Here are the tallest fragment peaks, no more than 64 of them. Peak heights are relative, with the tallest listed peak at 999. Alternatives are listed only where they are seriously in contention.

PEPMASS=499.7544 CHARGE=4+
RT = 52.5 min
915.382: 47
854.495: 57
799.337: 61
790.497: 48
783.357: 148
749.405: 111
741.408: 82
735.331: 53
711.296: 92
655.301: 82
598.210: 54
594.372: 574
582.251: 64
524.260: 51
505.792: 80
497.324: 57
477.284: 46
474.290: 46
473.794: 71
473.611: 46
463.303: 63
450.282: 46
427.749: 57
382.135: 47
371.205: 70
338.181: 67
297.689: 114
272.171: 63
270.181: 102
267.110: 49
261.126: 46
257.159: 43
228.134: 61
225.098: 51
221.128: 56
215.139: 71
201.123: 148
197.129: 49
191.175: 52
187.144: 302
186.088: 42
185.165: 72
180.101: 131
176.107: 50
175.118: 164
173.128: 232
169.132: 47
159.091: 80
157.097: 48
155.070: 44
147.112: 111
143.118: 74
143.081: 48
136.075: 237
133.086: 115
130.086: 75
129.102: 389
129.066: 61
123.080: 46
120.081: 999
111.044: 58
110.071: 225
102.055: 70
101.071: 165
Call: ISHEDEFGAGVLM(+15.99)PPKPR, 99%
Modified residues: oxidation on M13
Calculated mass: 1994.9884 Da
Matched intensity: 64%
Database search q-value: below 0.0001
Protein: Zinc finger protein 1 (zfh1, P28166)
Species: Drosophila melanogaster
Observed mass: 1994.988 Da
Residues whose order the peaks leave open: I1-S2, E4-D5, F7-G8, P15-K16
Peak labels:
- internal GA-CO, 101.071
- E immonium, 102.055
- H immonium, 110.071
- F immonium, 120.081
- internal GA, 129.066
- internal GV-CO, 129.102
- internal GV, 157.097
- a2, 173.128
- y1, 175.118
- internal GAG, 186.088
- b2, 201.123
- internal SH, 225.098
- internal AGV, 228.134
- internal LM(+15.99), 261.126
- internal HE, 267.110
- internal GVL, 270.181
- y2, 272.171
- y5++, 297.689
- b3, 338.181
- y6++, 371.205
- internal HED, 382.135
- y7++, 427.749
- y9-CH4SO++, 473.794
- y8++, 477.284
- y4, 497.324
- y9++, 505.792
- b5, 582.251
- y5, 594.372
- b6, 711.296
- y6, 741.408
- y7-CH4SO, 790.497
- y7, 854.495
- b8, 915.382

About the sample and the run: Biological source: Drosophila melanogaster. For digestion, trypsin was used. Note that the data were acquired on Q Exactive with HCD fragmentation.